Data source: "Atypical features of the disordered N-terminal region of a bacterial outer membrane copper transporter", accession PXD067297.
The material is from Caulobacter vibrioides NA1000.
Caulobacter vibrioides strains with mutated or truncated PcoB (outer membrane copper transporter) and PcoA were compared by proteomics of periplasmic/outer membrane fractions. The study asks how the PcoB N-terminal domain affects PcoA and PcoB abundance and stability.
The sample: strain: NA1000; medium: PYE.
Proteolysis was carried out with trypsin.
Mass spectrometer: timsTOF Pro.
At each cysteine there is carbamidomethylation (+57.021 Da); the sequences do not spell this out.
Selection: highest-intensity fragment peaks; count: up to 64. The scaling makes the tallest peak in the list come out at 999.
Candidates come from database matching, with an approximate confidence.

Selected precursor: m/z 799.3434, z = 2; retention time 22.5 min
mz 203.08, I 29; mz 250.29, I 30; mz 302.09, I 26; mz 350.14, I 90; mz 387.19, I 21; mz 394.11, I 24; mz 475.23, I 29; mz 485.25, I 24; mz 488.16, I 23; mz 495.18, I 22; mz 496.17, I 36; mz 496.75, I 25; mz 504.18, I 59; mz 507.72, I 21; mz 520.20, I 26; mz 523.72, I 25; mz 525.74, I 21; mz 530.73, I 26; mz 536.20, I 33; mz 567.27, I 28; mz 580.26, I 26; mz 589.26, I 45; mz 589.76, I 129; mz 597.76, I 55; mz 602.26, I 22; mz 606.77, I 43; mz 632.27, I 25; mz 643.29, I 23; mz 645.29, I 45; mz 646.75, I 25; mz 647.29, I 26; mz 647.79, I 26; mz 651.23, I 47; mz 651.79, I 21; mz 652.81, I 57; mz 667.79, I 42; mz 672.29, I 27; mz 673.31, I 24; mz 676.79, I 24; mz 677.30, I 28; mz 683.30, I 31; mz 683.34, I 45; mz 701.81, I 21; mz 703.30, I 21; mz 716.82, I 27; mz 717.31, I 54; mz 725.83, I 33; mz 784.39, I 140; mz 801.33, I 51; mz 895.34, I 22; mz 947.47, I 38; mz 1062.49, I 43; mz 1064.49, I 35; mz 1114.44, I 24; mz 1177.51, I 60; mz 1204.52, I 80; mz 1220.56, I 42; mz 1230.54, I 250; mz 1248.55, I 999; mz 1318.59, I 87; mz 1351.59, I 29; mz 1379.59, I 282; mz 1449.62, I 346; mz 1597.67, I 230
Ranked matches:
  SGRPSPTTYDDAMAE	near certain, 99%
Mods: none
Formula: C65H100N18O27S
Calculated mass: 1596.6726 Da
Intensity explained: 58%
Backbone bonds with an ion: 8 of 14
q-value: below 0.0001
Protein match: Threonylcarbamoyl-AMP synthase (CCNA_03501, A0A0H3CDG1)
Location: 155-169
Order not fixed by the main ion series: S1-S5, P6-T7, A14-E15
Ion assignments:
b12	1248.55
b13	1379.59
b12-H2O	1230.54
parent	1597.67
b8	784.39
y3	350.14
b11	1177.51
b14-NH3++	717.31
y6	651.23
b11++	589.26
b7	683.34
b10	1062.49
a12	1220.56
b9	947.47
y5	536.20
a13	1351.59
internal-AM	203.08
b14-H2O++	716.82
b11-H2O++	580.26
b5	485.25